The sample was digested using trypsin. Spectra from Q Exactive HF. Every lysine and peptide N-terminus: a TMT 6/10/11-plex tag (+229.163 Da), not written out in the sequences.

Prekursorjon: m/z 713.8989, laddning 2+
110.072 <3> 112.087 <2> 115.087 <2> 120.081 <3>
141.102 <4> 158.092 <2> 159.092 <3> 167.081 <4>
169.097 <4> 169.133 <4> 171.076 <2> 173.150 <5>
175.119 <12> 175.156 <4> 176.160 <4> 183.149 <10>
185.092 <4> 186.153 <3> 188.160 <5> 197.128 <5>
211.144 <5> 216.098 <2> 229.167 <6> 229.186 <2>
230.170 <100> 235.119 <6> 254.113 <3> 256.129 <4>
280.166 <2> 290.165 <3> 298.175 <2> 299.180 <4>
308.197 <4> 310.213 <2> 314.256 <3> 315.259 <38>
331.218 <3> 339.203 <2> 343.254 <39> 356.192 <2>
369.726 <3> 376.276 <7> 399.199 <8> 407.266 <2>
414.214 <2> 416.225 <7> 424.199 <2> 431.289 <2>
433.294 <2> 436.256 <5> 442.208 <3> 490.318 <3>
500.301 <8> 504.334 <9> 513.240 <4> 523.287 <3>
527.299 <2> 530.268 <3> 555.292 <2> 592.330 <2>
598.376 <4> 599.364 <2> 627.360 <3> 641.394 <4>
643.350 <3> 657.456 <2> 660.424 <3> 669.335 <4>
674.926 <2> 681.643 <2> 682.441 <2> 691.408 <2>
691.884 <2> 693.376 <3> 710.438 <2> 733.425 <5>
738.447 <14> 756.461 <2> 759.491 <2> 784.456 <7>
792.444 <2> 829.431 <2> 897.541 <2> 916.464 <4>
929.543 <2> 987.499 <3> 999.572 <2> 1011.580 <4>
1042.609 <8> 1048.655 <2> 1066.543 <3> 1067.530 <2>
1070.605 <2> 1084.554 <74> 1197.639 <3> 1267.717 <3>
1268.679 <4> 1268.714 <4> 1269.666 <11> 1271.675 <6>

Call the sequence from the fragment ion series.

Given a precursor m/z of 713.8989 and a charge of 2+, the neutral mass equals 1425.783 Da.

y series, read from the C-terminus, beginning at water plus a proton (19.018):
y1 175.119: +156.101 = R
y 416.225: +241.106 = a gap, not read here
y 530.268: +114.043 = N
y 643.350: +113.082 = L/I
y 829.431: +186.081 = W
y 916.464: +87.033 = S
y 987.499: +71.035 = A
y 1084.554: +97.055 = P
Spacing between the final y ion and MH+: 342.24 = L/I with the terminal +229.16

b ions, from the N-terminus, starting at a proton (1.007):
b1 343.254: +342.247 = L/I with the terminal +229.16
b 598.376: +255.122 = a gap, not read here
b 784.456: +186.080 = W
b 897.541: +113.085 = L/I
b 1011.580: +114.039 = N

Partial sequence: LPASWLN[241.106]R. Each L may be isoleucine.

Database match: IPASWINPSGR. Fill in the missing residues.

The gap of 241.106 is PSG, calculated 241.106.
Its calculated mass is 1425.793 Da, and the precursor gives 1425.783.

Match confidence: secure
Annotated peaks:
- 230.170: cleaved tag
- 1084.554: y10
- 343.254: b1
- 315.259: a1
- 175.119: y1
- 399.199: y4-NH3
- 416.225: y4
- 784.456: b5
- 513.240: y5-NH3
- 256.129: internal PAS
- 669.335: internal PASWIN
- 598.376: b4
- 916.464: y8
- 1011.580: b7
- 643.350: y6
- 530.268: y5
- 987.499: y9
- 442.208: internal PASW
- 159.092: W immonium
- 1066.543: y10-H2O
- 829.431: y7
- 555.292: internal PASWI
- 112.087: R-NH3 immonium
- 158.092: y1-NH3
- 414.214: internal WIN
- 1067.530: y10-NH3
- 897.541: b6
- 756.461: a5